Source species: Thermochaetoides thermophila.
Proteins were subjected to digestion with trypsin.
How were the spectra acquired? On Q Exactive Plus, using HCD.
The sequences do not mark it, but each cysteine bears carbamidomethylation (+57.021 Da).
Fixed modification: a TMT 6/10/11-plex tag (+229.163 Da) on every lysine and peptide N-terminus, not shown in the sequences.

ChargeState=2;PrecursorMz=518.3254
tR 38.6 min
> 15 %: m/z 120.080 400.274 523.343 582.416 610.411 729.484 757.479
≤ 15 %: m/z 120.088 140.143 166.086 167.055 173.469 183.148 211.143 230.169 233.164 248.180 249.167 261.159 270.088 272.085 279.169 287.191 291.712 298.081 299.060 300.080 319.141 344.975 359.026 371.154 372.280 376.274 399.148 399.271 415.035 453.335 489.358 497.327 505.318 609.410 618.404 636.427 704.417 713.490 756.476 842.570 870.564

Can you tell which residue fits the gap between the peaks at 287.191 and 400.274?
With a residue mass of 113.084, leucine or isoleucine (L/I) matches the gap of 113.083.

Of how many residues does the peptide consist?
Residues: 7.

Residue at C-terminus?
Phenylalanine, written F.

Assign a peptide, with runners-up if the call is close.
GIPIFLF (confident, 99%)

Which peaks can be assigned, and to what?
120.080 -> imm(F) | 166.086 -> y1 | 183.148 -> IP-CO internal | 211.143 -> IP internal | 230.169 -> cleaved tag | 261.159 -> y2-H2O | 279.169 -> y2 | 287.191 -> b1 | 372.280 -> a2 | 400.274 -> b2 | 497.327 -> b3 | 582.416 -> a4 | 610.411 -> b4 | 729.484 -> a5 | 757.479 -> b5 | 842.570 -> a6 | 870.564 -> b6

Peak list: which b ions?
b1, b2, b3, b4, b5 and b6.

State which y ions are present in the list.
y1 and y2.

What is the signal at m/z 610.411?
At m/z 610.411 the ion is b4, which denotes the first 4 residues (GIPI), charge 1+.

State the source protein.
Cholesterol oxidase (CTHT_0027980, G0S7F7, Chaetomium thermophilum), residues 1269 to 1275.